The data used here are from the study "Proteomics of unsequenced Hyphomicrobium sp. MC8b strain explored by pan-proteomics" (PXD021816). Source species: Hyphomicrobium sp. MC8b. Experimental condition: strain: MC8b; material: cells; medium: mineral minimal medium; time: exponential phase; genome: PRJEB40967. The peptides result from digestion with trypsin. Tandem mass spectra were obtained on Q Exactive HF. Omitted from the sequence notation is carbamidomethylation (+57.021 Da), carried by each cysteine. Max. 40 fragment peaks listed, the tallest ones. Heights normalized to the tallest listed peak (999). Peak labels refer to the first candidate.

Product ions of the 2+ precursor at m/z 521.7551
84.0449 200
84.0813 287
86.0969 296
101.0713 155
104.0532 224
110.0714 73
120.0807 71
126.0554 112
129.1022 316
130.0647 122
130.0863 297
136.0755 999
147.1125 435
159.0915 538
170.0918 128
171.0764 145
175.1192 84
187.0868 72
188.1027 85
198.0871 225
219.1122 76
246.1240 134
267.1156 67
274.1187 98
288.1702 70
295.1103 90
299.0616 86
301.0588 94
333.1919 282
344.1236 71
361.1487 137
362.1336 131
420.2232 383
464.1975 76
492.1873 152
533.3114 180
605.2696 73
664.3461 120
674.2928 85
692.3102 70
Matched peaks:
  136.0755 imm Y
  159.0915 imm W
  147.1125 y1
  420.2232 y3
  129.1022 y1-H2O
  130.0863 y1-NH3
  86.0969 imm L/I
  84.0813 imm K-NH3
  333.1919 y2
  198.0871 b2-H2O
  104.0532 imm M
  84.0449 imm Q-NH3
  533.3114 y4
  101.0713 a1
  492.1873 b4-H2O
  361.1487 b3-H2O
  246.1240 int. SW-CO
  362.1336 b3-NH3
  664.3461 y5
  274.1187 int. SW
  295.1103 int. YM
  188.1027 a2
  605.2696 b5-H2O
  692.3102 b6-H2O
  267.1156 int. YM-CO
Leading candidate: QSYMLSWK [almost certain, 99%]
PTMs: none
Formula: C48H71N11O13S
Monoisotopic mass: 1041.4954 Da
Mass error: +0.3 ppm
Intensity explained: 81%
Backbone bonds with an ion: 5 of 7
Order not shown by the fragments: Q1-Y3